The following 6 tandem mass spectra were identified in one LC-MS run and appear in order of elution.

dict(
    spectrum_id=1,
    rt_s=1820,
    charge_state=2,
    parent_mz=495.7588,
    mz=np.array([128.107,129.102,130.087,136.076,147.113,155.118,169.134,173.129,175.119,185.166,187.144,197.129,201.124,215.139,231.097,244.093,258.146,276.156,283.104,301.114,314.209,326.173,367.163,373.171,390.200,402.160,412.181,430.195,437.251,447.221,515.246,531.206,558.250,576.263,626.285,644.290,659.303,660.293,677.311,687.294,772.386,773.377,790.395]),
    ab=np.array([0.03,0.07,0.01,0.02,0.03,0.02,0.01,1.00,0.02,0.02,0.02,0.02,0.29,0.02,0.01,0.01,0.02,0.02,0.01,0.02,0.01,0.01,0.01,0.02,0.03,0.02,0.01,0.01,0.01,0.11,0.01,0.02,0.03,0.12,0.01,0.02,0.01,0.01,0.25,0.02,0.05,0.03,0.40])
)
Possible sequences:
#1 TVLTEGNEK [very high]
Modifications: none
Order taken from the database: T1-V2
Peak labels: 129.102 y1-H2O, 130.087 y1-NH3, 147.113 y1, 173.129 a2, 187.144 internal LT-CO, 197.129 internal LT-H2O, 201.124 b2, 215.139 internal LT, 231.097 internal TE, 244.093 internal NE, 258.146 y2-H2O, 276.156 y2, 283.104 internal EGN-H2O, 301.114 internal EGN, 314.209 b3, 373.171 y3-NH3, 390.200 y3, 402.160 internal TEGN, 430.195 y4-NH3, 447.221 y4, 558.250 y5-H2O, 576.263 y5, 659.303 y6-H2O, 677.311 y6, 772.386 y7-H2O, 790.395 y7

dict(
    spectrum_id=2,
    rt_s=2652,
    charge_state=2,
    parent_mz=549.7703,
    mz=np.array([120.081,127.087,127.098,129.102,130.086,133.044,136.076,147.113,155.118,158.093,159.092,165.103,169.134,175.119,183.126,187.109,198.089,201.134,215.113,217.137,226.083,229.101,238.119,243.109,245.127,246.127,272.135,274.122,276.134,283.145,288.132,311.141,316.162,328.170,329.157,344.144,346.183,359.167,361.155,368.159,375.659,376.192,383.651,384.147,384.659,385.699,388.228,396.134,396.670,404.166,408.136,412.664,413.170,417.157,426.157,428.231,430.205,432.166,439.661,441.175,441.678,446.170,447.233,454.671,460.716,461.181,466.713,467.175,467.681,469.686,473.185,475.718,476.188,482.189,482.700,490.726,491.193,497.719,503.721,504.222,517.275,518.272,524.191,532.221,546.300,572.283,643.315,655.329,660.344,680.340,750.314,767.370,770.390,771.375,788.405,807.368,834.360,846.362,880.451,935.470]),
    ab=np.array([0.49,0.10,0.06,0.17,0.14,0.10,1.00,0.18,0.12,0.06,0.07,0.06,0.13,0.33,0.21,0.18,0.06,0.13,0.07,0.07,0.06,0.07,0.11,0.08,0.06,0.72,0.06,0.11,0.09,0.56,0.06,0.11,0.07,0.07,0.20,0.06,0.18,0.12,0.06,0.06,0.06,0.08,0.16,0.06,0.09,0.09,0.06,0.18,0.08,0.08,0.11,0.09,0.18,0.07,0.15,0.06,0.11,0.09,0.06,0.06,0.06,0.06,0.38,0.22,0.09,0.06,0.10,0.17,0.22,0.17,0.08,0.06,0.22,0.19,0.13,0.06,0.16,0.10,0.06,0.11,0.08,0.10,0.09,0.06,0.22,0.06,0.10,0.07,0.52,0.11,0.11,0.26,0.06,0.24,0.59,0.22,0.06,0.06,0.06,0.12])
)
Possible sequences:
#1 YFQNVTGNR [very high]
Modifications: none
Order taken from the database: G7-N8
Peak labels: 120.081 immonium F, 136.076 immonium Y, 158.093 y1-NH3, 175.119 y1, 215.113 y4-H2O²⁺, 272.135 y2-NH3, 283.145 a2, 311.141 b2, 329.157 y3-NH3, 346.183 y3, 385.699 y7-H2O²⁺, 430.205 y4-NH3, 447.233 y4, 546.300 y5, 643.315 y6-NH3, 660.344 y6, 770.390 y7-H2O, 771.375 y7-NH3, 788.405 y7, 935.470 y8

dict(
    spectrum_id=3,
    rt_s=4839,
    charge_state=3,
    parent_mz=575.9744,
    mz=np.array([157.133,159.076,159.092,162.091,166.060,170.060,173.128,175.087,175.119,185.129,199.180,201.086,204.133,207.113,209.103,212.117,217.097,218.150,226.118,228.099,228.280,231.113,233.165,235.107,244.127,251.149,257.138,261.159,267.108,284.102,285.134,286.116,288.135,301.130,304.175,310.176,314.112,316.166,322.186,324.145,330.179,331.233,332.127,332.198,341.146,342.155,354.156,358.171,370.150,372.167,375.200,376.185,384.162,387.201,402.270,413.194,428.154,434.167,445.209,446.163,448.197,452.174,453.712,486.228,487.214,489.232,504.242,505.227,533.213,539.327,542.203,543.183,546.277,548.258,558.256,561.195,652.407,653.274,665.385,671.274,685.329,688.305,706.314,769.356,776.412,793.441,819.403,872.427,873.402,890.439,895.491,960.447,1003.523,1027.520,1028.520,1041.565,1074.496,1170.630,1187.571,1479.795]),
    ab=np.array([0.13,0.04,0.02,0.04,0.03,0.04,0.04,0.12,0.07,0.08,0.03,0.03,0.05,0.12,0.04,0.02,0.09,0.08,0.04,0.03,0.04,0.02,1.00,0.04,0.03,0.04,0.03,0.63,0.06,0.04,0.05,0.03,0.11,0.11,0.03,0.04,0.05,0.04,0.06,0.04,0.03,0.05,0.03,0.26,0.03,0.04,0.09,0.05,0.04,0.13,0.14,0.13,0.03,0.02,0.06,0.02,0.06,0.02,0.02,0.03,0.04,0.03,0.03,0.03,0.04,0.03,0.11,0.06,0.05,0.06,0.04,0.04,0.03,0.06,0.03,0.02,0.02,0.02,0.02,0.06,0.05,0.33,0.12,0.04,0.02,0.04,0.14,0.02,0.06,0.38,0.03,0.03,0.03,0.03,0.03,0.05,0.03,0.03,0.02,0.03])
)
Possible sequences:
#1 FSALHEFQNLHALAK [high]
Modifications: none
Order taken from the database: F1-S2, A3-H5, F7-Q8, A14-K15
Peak labels: 207.113 a2, 217.097 b2-H2O, 218.150 y2, 235.107 b2, 288.135 b3-H2O, 331.233 y3, 402.270 y4, 539.327 y5, 652.407 y6, 685.329 b6, 960.447 b8, 1041.565 y9, 1074.496 b9, 1170.630 y10, 1187.571 b10

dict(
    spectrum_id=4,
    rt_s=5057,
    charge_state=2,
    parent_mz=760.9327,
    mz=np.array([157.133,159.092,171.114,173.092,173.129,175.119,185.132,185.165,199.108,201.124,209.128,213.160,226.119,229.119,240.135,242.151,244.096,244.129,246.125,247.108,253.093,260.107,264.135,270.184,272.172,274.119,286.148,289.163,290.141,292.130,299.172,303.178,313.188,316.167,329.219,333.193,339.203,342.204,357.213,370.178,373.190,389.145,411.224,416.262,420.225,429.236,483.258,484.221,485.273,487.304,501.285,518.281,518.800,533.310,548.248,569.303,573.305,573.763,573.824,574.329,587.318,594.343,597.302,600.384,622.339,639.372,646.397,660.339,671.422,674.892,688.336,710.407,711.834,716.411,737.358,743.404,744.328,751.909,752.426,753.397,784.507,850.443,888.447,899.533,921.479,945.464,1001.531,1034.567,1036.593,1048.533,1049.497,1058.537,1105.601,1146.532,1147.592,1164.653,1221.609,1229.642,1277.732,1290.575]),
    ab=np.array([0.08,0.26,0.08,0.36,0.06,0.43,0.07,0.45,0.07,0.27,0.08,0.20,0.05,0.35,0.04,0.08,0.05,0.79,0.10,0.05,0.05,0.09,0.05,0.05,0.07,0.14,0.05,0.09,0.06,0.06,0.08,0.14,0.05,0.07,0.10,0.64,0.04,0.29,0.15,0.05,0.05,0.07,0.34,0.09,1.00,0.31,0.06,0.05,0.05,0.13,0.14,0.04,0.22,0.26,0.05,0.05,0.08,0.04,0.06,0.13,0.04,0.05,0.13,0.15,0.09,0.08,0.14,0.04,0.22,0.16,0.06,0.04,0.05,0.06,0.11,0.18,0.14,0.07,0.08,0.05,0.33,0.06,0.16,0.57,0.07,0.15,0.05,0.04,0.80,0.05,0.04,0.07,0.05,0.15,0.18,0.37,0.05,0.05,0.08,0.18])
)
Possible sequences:
#1 TAALQHDLALALQR [very high]
Modifications: none
Order taken from the database: none
Peak labels: 173.092 b2, 175.119 y1, 226.119 b3-H2O, 244.129 b3, 286.148 y2-NH3, 303.178 y2, 313.188 internal ALQ, 329.219 a4, 339.203 b4-H2O, 357.213 b4, 416.262 y3, 485.273 b5, 487.304 y4, 518.800 y9²⁺, 573.824 y10-H2O²⁺, 600.384 y5, 639.372 y11²⁺, 671.422 y6, 674.892 y12²⁺, 710.407 y13²⁺, 737.358 b7, 752.426 prec-NH3²⁺, 784.507 y7, 850.443 b8, 899.533 y8, 921.479 b9, 1034.567 b10, 1036.593 y9, 1105.601 b11, 1164.653 y10, 1277.732 y11

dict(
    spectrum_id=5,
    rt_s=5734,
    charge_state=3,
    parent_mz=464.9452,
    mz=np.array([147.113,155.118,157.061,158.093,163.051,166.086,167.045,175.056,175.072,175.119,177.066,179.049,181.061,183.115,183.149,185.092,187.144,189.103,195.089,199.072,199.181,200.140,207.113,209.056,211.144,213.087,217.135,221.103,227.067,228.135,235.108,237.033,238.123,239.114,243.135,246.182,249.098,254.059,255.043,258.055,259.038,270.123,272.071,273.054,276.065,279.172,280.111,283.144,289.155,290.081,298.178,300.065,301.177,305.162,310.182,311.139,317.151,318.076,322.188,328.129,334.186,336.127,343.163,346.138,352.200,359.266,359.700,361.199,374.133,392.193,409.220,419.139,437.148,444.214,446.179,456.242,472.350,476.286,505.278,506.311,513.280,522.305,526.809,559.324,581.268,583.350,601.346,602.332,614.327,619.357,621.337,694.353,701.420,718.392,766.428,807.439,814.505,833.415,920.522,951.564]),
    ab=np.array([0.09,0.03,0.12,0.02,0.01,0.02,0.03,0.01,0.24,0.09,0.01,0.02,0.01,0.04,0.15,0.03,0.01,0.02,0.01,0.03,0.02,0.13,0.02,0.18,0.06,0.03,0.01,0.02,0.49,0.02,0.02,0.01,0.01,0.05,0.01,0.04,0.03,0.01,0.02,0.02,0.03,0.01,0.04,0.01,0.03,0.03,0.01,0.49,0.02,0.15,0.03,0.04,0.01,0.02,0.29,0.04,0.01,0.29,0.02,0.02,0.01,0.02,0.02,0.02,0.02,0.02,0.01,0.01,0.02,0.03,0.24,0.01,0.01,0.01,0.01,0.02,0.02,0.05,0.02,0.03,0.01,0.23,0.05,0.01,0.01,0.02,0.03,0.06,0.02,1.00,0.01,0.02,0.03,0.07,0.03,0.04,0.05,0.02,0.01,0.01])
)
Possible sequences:
#1 NLITHINDLLVK [high]
Modifications: none
Order taken from the database: N1-L2, N7-D8
Peak labels: 147.113 y1, 200.140 a2, 228.135 b2, 246.182 y2, 359.266 y3, 472.350 y4, 476.286 y8²⁺, 526.809 y9²⁺, 583.350 y10²⁺, 701.420 y6, 814.505 y7, 951.564 y8
Likely co-fragmented peptide: YFPLSFR (2+), giving 175.119 y1, 311.139 b2, 322.188 y2, 409.220 y3, 522.305 y4, 619.357 y5, 766.428 y6

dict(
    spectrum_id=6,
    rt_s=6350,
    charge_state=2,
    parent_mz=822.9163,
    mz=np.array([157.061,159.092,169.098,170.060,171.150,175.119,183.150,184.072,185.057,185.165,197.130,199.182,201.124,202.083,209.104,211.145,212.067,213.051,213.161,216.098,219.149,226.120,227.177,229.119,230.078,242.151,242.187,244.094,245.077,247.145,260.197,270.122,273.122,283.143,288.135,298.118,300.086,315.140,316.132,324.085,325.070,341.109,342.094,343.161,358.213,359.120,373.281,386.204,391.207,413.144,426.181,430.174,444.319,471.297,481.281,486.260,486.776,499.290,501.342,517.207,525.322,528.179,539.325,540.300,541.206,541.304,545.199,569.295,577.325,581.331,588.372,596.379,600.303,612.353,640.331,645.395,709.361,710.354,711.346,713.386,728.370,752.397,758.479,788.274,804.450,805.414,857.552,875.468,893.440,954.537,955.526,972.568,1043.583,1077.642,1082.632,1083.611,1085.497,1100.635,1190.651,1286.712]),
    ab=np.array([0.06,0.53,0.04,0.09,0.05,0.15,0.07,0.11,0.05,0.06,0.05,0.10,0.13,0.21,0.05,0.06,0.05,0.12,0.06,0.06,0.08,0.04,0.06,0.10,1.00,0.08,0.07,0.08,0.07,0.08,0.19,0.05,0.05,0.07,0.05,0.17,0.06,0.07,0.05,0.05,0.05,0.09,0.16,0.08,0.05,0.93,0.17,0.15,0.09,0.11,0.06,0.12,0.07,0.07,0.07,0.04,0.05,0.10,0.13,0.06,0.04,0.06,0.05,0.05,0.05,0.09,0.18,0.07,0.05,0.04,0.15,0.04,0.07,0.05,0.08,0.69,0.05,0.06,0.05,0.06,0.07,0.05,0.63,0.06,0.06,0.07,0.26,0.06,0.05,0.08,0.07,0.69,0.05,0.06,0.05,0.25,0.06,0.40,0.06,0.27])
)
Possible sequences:
#1 NDEWQDVLGSGALLK [very high]
Modifications: none
Order taken from the database: N1-D2, L14-K15
Peak labels: 159.092 immonium W, 185.165 internal VL-CO, 199.182 internal LL-CO, 202.083 a2, 212.067 b2-H2O, 213.051 b2-NH3, 213.161 internal VL, 216.098 internal SGA, 227.177 internal LL, 230.078 b2, 242.151 internal GAL, 242.187 y2-H2O, 244.094 internal QD, 245.077 internal DE, 260.197 y2, 273.122 internal GSGA, 288.135 internal EW-CO, 298.118 internal EW-H2O, 316.132 internal EW, 341.109 b3-H2O, 342.094 b3-NH3, 343.161 internal QDV, 359.120 b3, 373.281 y3, 430.174 internal WQD, 444.319 y4, 501.342 y5, 517.207 a4, 545.199 b4, 588.372 y6, 645.395 y7, 758.479 y8, 857.552 y9, 972.568 y10, 1082.632 y11-H2O, 1083.611 y11-NH3, 1100.635 y11, 1286.712 y12

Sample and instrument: The sample originates from Bombyx mori. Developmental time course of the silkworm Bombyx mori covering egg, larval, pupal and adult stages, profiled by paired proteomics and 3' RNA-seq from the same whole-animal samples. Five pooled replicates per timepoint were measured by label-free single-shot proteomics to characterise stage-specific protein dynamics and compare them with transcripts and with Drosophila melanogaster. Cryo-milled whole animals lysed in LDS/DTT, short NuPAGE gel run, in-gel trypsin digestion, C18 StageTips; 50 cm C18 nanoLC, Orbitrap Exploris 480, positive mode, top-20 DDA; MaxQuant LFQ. Sample conditions: material: whole animal; time: egg, freshly laid (white); stage: egg. Protease: trypsin. Peptides were fragmented with HCD and the spectra were recorded on Orbitrap Exploris 480.